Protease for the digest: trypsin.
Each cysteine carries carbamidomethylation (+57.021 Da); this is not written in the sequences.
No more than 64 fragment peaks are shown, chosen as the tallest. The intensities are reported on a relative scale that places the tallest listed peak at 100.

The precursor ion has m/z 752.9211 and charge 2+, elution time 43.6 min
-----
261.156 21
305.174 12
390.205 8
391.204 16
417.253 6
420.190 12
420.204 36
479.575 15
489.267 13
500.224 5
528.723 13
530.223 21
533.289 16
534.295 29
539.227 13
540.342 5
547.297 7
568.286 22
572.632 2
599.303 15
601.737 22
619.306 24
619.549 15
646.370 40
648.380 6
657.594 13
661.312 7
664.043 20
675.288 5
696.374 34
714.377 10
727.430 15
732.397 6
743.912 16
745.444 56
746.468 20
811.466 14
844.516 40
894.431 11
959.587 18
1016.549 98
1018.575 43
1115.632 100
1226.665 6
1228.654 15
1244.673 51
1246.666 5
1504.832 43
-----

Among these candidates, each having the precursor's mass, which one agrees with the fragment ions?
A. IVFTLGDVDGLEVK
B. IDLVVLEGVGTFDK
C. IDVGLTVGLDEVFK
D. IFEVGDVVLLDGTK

Answer: D (IFEVGDVVLLDGTK).

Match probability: 99%
Identified fragments: b2 (261.156) | y3 (305.174) | b3 (390.205) | y4 (420.204) | b4 (489.267) | y5 (533.289) | y6 (646.370) | b6 (661.312) | y13 2+ (696.374) | y7-H2O (727.430) | parent-H2O 2+ (743.912) | y7 (745.444) | y8 (844.516) | y10 (1016.549) | y11 (1115.632) | y12-H2O (1226.665) | y12 (1244.673)